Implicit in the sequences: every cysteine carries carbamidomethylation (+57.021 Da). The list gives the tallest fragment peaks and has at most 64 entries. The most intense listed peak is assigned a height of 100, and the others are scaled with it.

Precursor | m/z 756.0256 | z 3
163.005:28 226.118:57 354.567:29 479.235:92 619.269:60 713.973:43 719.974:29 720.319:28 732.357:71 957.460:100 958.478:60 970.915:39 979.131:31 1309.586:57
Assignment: KELEQQEYFNPQIADEER 0.60
Neutral mass: 2265.055 Da
Matched peaks: internal PQ (226.118), y(8)^2+ (479.235), y(5) (619.269), y(6) (732.357), y(8) (957.460), b(10) (1309.586)

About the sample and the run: The sample analysed here came from Nicotiana benthamiana. Sample conditions: material: leaf; treatment: biotin labelling; extract: streptavidin enrichment of biotinylated proteins. Protein digestion was performed with trypsin. The fragmentation method was HCD, and the measurements were made on Q Exactive.